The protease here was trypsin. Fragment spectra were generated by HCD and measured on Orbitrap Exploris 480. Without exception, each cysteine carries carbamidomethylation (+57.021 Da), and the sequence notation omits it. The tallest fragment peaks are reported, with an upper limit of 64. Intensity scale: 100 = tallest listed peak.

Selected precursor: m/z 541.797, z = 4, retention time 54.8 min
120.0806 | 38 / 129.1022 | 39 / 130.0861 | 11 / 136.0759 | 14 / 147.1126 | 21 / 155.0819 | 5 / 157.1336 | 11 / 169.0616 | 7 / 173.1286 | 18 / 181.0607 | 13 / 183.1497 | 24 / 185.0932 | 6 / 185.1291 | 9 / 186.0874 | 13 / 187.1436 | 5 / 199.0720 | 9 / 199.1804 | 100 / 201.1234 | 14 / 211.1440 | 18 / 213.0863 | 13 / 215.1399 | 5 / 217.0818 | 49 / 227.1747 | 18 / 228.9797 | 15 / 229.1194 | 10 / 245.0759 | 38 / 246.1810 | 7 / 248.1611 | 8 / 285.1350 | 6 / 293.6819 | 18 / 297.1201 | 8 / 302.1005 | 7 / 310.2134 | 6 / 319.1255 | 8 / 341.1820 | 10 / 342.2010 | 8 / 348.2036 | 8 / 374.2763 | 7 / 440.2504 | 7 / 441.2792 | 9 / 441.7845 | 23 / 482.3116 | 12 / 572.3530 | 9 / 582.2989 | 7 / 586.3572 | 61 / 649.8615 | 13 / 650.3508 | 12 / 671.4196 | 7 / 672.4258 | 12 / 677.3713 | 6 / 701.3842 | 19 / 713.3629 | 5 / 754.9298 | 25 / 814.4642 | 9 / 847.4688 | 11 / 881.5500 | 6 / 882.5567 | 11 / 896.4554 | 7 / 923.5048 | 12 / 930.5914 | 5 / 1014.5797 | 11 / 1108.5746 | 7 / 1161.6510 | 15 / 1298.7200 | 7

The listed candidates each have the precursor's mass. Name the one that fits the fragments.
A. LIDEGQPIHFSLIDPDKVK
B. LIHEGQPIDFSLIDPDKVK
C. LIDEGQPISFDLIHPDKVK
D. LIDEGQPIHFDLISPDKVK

A, which is LIDEGQPIHFSLIDPDKVK. Count the b and y ions that match: 15 for A, 10 for B, 11 for C and 13 for D.

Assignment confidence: confident
Labelled peaks: [(120.0806, "imm F"), (129.1022, "y1-H2O"), (130.0861, "y1-NH3"), (147.1126, "y1"), (173.1286, "SL-CO internal"), (183.1497, "PI-CO internal"), (185.0932, "DP-CO internal"), (186.0874, "GQ internal"), (199.1804, "a2"), (201.1234, "SL internal"), (211.1440, "PI internal"), (213.0863, "DP internal"), (217.0818, "DE-CO internal"), (227.1747, "b2"), (229.1194, "ID internal"), (245.0759, "DE internal"), (246.1810, "y2"), (285.1350, "HF internal"), (293.6819, "y5(2+)"), (302.1005, "DEG internal"), (341.1820, "PDK internal"), (342.2010, "b3"), (348.2036, "PIH internal"), (374.2763, "y3"), (440.2504, "PDKV internal"), (586.3572, "y5"), (649.8615, "y11(2+)"), (701.3842, "y6"), (754.9298, "y13(2+)"), (814.4642, "y7"), (847.4688, "y15(2+)"), (1014.5797, "y9"), (1161.6510, "y10"), (1298.7200, "y11")]